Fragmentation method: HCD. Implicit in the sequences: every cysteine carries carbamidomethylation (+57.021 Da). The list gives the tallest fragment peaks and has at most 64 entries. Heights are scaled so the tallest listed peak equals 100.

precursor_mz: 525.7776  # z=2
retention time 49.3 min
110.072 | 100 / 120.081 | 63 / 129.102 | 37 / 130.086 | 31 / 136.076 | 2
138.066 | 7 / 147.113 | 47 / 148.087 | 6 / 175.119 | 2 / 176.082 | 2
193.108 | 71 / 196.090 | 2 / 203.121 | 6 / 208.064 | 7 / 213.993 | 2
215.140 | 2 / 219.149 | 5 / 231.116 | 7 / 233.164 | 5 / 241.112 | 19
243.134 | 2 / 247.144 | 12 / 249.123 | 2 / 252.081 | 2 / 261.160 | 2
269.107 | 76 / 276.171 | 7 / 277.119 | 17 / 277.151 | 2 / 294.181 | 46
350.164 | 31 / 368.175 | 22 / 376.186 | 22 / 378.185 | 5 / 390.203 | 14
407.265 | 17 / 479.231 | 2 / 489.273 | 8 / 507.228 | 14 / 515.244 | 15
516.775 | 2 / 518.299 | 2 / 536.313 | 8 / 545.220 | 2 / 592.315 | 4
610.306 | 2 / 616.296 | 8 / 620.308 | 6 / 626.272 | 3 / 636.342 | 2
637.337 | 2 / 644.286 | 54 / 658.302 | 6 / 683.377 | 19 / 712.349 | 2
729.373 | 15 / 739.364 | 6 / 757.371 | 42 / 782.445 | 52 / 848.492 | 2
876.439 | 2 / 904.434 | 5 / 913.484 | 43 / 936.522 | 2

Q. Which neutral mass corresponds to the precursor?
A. The value is 1049.541 Da, the product of (m/z − 1.00728) and 2.

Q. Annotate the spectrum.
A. 110.072: imm. H; 120.081: imm. F; 129.102: y1-H2O; 130.086: y1-NH3; 147.113: y1; 203.121: internal-MV-CO; 215.140: internal-EL-CO; 219.149: internal-VF-CO; 231.116: internal-MV; 233.164: internal-LF-CO; 241.112: a2; 243.134: internal-EL; 247.144: internal-VF; 249.123: b4-H2O^2+; 261.160: internal-LF; 269.107: b2; 276.171: y2-H2O; 277.119: internal-FE; 294.181: y2; 350.164: b3-H2O; 368.175: b3; 376.186: internal-VFE; 378.185: internal-MVF; 390.203: internal-FEL; 407.265: y3; 489.273: internal-VFEL; 507.228: internal-MVFE; 515.244: b4; 516.775: parent-H2O^2+; 518.299: y4-H2O; 536.313: y4; 616.296: a5; 626.272: b5-H2O; 644.286: b5; 683.377: y5; 729.373: a6; 739.364: b6-H2O; 757.371: b6; 782.445: y6; 876.439: a7; 904.434: b7; 913.484: y7

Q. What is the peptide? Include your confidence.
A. HMVFELFK (firm)

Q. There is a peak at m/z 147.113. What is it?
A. The signal at m/z 147.113 is annotated y1: the last residue (K), charge 1+.

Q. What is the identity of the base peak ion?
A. m/z 110.072 is imm. H: the immonium ion of histidine.